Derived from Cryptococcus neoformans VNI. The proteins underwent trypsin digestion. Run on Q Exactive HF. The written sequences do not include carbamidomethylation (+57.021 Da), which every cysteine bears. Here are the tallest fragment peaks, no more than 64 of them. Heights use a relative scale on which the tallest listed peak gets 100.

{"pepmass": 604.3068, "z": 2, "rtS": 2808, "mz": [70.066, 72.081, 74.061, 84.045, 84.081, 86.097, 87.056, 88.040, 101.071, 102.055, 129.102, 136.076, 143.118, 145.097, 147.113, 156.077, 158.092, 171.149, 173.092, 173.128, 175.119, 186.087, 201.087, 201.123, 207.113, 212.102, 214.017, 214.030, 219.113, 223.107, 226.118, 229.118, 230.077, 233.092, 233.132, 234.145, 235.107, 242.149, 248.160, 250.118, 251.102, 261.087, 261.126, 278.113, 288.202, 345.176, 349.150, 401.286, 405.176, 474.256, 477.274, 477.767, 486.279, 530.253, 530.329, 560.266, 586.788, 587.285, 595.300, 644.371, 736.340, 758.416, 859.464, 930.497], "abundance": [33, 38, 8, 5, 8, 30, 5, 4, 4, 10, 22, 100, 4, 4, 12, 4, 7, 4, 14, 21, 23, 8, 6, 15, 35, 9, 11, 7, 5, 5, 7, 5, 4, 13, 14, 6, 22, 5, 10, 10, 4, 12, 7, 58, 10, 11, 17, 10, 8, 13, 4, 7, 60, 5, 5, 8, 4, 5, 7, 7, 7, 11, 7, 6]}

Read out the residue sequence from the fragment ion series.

For precursor m/z 604.3068 and charge 2+: neutral mass 1206.599 Da.

Stepping through the y ions from the C-terminus, beginning from water plus a proton (19.018):
y1 175.119: +156.101 = R
y2 288.202: +113.083 = L/I
y3 401.286: +113.084 = L/I
y4 530.329: +129.043 = E
y5 644.371: +114.042 = N
y6 758.416: +114.045 = N
y7 859.464: +101.048 = T
y8 930.497: +71.033 = A
Spacing between the final y ion and MH+: 277.11 = a gap, perhaps N + Y

b series from the N-terminal end, starting value H+ (1.007):
b2 278.113: +277.106 = a gap, perhaps N + Y
b3 349.150: +71.037 = A

From these steps alone: [gap 277.106]ATNNELLR. L = Leu or Ile.

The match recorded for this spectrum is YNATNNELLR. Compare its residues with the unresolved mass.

- YN: calculated 277.106, observed 277.106
Peptide mass: 1206.599 Da (calculated).

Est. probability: 0.99
Assignments:
mz,ion
74.061,T immonium
84.045,E-H2O immonium
86.097,L/I immonium
87.056,N immonium
102.055,E immonium
136.076,Y immonium
158.092,y1-NH3
175.119,y1
250.118,a2
261.087,b2-NH3
278.113,b2
288.202,y2
349.150,b3
401.286,y3
530.329,y4
595.300,precursor-H2O++
644.371,y5
758.416,y6
859.464,y7
930.497,y8